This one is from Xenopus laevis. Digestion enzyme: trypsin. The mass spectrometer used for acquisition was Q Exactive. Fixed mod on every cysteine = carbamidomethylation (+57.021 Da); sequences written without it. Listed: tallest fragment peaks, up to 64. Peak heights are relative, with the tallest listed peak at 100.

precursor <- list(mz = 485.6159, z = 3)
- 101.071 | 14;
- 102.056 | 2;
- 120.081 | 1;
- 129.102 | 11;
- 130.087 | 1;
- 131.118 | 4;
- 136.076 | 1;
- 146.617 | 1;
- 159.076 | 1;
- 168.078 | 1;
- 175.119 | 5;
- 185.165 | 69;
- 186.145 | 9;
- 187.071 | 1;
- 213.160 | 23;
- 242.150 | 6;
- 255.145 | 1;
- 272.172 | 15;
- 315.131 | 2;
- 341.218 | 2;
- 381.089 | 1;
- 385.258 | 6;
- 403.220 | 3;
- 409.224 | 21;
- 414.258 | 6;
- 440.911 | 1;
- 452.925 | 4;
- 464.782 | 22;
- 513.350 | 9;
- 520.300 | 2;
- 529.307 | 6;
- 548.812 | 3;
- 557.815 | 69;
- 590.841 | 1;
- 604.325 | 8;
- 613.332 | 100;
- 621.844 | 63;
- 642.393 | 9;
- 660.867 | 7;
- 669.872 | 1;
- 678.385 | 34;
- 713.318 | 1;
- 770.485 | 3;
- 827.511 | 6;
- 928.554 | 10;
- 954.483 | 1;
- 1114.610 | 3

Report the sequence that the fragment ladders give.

The neutral mass is 1453.826 Da for the 3+ precursor at m/z 485.6159.

y ladder from the C-terminus, baseline water + proton = 19.018:
y1 175.119: +156.101 = R
y2 272.172: +97.053 = P
y3 385.258: +113.086 = L/I
y4 513.350: +128.092 = K
y5 642.393: +129.043 = E
y6 770.485: +128.092 = K
y7 827.511: +57.026 = G
y8 928.554: +101.043 = T
y10 1114.610: +186.056 = a gap consistent with A + D, or E + G
The last y ion falls 340.22 short of MH+, which corresponds to residues not identified by this step

b ladder, read from the N-terminal end, beginning with a proton (1.007):
b2 213.160: +212.153 = a gap consistent with L/I + V
b3 341.218: +128.058 = Q

Partial sequence: [212.153 Da]Q[186.056 Da]TGKEKLPR. Mass does not tell L from I, so L stands for either.

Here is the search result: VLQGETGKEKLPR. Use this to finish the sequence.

Gap 212.153 -> VL (212.152)
Gap 186.056 -> GE (186.064)
Peptide mass: 1453.825 Da (calculated).

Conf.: firm, 99%
Annotation: 613.332 y11-NH3++, 185.165 a2, 557.815 y10++, 621.844 y11++, 678.385 y12++, 213.160 b2, 464.782 y8++, 272.172 y2, 101.071 Q immonium, 928.554 y8, 513.350 y4, 642.393 y5, 827.511 y7, 529.307 y9++, 385.258 y3, 414.258 y7++, 242.150 int LQ, 175.119 y1, 1114.610 y10, 548.812 y10-H2O++, 770.485 y6, 520.300 y9-H2O++, 341.218 b3, 102.056 E immonium, 315.131 int QGE, 187.071 int GE, 255.145 y2-NH3, 159.076 int TG, 669.872 y12-NH3++